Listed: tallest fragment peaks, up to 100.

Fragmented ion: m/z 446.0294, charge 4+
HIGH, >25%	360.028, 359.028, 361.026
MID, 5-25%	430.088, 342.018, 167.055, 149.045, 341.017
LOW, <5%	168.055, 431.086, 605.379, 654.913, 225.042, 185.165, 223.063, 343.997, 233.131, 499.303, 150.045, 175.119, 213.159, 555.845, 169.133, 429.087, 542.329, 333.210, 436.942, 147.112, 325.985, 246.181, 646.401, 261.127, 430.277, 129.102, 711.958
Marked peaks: 175.119 (y1) | 499.303 (y8^2+) | 555.845 (y9^2+) | 605.379 (y10^2+) | 654.913 (y11^2+) | 436.942 (y11^3+) | 261.127 (b2) | 646.401 (y11-17^2+) | 233.131 (a2)
Candidates: {"M[+15.9949]LVIVVLPVRNSLRR": "90%"}
Mods: oxidation on M1
Molecular formula: C79H145N25O19S
Precursor error: +0.9 ppm
Matched intensity: 8%
Bond coverage: 6 of 14
Neutral mass: 1780.088 Da

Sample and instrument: The sample derives from Mus musculus. The protease used was trypsin. The mass spectrometer used was Q Exactive HF-X, with HCD as the fragmentation method.